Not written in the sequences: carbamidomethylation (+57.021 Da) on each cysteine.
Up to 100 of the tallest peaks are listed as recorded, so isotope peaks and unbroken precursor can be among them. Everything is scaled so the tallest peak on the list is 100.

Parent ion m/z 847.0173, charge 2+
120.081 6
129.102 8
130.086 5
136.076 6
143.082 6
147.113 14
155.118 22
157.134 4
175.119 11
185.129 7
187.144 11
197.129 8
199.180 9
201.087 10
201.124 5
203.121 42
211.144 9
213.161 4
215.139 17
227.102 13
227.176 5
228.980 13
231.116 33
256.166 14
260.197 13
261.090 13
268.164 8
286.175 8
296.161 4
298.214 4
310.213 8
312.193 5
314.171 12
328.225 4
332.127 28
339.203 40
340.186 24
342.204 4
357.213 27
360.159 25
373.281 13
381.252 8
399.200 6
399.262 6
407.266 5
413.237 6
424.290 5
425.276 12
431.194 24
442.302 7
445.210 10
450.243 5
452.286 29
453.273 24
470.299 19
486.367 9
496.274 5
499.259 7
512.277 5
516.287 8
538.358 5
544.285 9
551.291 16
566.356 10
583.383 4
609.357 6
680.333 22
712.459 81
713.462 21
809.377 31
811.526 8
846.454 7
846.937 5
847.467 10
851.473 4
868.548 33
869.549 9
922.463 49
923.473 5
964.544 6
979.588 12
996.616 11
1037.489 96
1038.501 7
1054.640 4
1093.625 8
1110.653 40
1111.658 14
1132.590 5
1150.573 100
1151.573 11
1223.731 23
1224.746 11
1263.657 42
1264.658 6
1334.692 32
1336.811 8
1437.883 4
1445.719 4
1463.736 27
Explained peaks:
y1	147.11
y2	260.20
y3	373.28
y4	486.37
y6	712.46
y7	811.53
y8	868.55
y9	996.62
y10	1110.65
y11	1223.73
y12	1336.81
y13	1437.88
b2	143.08
b3	256.17
b4	357.21
b5	470.30
b6	583.38
y1-H2O	129.10
y1-NH3	130.09
y9-NH3	979.59
y10-NH3	1093.63
b4-H2O	339.20
b5-H2O	452.29
b10-NH3	964.54
a5	442.30
internal ALT-H2O	268.16
internal ALT	286.18
internal LTL-H2O	310.21
internal LTL	328.23
internal PEI	340.19
internal NQGV	399.20
internal ALTL	399.26
internal PEII	453.27
internal PEIII	566.36
y6 isotope	713.46
y8 isotope	869.55
y10 isotope	1111.66
Ranking:
1) AALTLLNQGVPEIIIK - very strong, 99%
Mods: none
Formula: C78H137N19O22
Calculated mass: 1692.0186 Da
Mass error: +0.9 ppm
Intensity explained: 38%
Measured neutral mass: 1692.020 Da
Stretches of unproven order: P11-E12

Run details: Cleaved with trypsin. Fragmentation: HCD; instrument: Orbitrap Exploris 480.